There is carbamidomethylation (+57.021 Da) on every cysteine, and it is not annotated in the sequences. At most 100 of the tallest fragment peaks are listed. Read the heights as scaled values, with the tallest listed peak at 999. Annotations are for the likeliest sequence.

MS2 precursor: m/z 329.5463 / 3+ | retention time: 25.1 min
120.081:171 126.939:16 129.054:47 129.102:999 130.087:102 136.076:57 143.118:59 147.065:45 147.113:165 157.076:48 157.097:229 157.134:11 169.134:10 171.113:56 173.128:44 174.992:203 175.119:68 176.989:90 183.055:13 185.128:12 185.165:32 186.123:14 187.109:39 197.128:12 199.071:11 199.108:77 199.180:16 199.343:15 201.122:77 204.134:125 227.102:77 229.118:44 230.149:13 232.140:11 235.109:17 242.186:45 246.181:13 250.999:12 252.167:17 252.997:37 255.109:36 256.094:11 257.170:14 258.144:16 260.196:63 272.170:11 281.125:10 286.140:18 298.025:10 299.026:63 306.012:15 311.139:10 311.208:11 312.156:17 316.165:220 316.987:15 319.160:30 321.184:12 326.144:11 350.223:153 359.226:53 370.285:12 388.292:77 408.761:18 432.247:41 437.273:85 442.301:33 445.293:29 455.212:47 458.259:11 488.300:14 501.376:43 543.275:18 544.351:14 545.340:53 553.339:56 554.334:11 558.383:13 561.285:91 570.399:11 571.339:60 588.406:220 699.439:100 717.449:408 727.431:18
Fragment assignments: 147.113: y1, 260.196: y2, 388.292: y3, 501.376: y4, 588.406: y5, 717.449: y6, 359.226: y6++, 408.761: y7++, 437.273: y8++, 171.113: b2, 727.431: b7, 129.102: y1-H2O, 130.087: y1-NH3, 570.399: y5-H2O, 699.439: y6-H2O, 350.223: y6-H2O++, 252.167: b3-H2O, 143.118: a2, 242.186: a3, 286.140: internal GVE, 442.301: internal SLKL, 458.259: internal ESLK
Rank 1: LGVESLKLK
Posterior probability: 50%
Other possibilities: LGVESIKLK (50%)
I/L variants: identical fragment masses.
Precursor neutral mass: 985.617 Da

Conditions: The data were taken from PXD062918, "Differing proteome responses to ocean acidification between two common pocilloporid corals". This sample is of Stylophora pistillata origin. Proteolysis: trypsin. MS2 fragmentation method: HCD.